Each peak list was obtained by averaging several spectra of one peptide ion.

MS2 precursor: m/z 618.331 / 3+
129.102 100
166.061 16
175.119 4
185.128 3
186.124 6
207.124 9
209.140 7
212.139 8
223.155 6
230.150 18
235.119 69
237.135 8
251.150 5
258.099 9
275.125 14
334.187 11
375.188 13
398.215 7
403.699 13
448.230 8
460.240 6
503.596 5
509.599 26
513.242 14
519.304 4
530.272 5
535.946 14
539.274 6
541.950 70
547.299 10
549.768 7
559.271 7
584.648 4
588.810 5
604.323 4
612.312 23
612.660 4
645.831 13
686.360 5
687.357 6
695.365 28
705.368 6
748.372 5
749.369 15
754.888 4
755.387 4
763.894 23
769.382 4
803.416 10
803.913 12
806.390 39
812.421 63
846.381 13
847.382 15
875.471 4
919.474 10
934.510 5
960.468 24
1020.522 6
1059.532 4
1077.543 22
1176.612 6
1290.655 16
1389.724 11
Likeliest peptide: TKPHVNVGTIGHVDH[Carbamidomethyl]GK, almost certain
Modified residues: carbamidomethylation on H15 | Bonds covered: 14 of 16 | Stretches of unproven order: H15-K17
Interpreted peaks: 129.102 is y1-18, 186.124 is y2-18, 207.124 is int(PH-28), 209.140 is int(HV-28), 212.139 is b2-18, 230.150 is b2, 235.119 is int(PH), 237.135 is int(HV), 334.187 is int(PHV), 375.188 is y6^2+, 398.215 is y3, 403.699 is y7^2+, 448.230 is int(PHVN), 460.240 is y8^2+, 509.599 is y14^3+, 513.242 is y4, 530.272 is y10-18^2+, 539.274 is y10^2+, 541.950 is y15^3+, 547.299 is int(PHVNV), 584.648 is y16^3+, 588.810 is y11^2+, 604.323 is int(PHVNVG), 612.312 is y5, 612.660 is parent-17^3+, 645.831 is y12^2+, 686.360 is y13-18^2+, 695.365 is y13^2+, 749.369 is y6, 754.888 is y14-18^2+, 755.387 is y14-17^2+, 763.894 is y14^2+, 803.416 is y15-18^2+, 803.913 is y15-17^2+, 806.390 is y7, 812.421 is y15^2+, 919.474 is y8, 934.510 is b9, 1020.522 is y9, 1059.532 is y10-18, 1077.543 is y10, 1176.612 is y11, 1290.655 is y12, 1389.724 is y13

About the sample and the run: The sample analysed here came from Escherichia coli. Fragmented by HCD.